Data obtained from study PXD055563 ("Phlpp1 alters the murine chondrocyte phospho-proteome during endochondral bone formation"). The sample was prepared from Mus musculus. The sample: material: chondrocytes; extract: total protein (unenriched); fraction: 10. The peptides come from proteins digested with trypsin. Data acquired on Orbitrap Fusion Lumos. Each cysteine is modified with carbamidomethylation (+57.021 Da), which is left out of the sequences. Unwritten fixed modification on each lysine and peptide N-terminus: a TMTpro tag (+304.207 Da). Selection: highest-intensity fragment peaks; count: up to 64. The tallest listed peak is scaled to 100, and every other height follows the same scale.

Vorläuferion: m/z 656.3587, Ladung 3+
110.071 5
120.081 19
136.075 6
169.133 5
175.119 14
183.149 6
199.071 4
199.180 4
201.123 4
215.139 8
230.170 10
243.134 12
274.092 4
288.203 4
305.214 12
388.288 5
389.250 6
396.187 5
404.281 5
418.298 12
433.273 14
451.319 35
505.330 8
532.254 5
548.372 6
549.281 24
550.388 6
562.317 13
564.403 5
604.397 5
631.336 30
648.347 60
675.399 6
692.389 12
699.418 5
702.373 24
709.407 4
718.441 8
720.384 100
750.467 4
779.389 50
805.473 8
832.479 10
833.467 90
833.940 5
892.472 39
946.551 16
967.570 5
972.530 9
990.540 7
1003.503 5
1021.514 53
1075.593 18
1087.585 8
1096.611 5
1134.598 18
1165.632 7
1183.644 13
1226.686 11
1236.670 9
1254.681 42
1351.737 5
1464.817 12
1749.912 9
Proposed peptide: QESALIELMVCTIR (confidence 99%)
Chemical formula: C78[13C]7H148N20[15N]2O26S2
Precursor mass error: -0.5 ppm
Share of listed intensity explained: 65%
Backbone bonds with an ion: 12 of 13
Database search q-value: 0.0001
Source protein: Cohesin subunit SA-1 (Stag1, Q9D3E6)
Protein positions: 521-534
Observed mass: 1966.054 Da
Fragment matches:
| m/z | ion |
|---|---|
| 175.119 | y1+ |
| 288.203 | y2+ |
| 389.250 | y3+ |
| 549.281 | y4+ |
| 648.347 | y5+ |
| 779.389 | y6+ |
| 892.472 | y7+ |
| 1021.514 | y8+ |
| 1134.598 | y9+ |
| 433.273 | b1+ |
| 562.317 | b2+ |
| 720.384 | b4+ |
| 833.467 | b5+ |
| 946.551 | b6+ |
| 1075.593 | b7+ |
| 532.254 | y4-NH3+ |
| 1003.503 | y8-H2O+ |
| 631.336 | b3-H2O+ |
| 702.373 | b4-H2O+ |
| 692.389 | a4+ |
| 805.473 | a5+ |
| 215.139 | internal TI |
| 243.134 | internal IE |
| 305.214 | cleaved tag |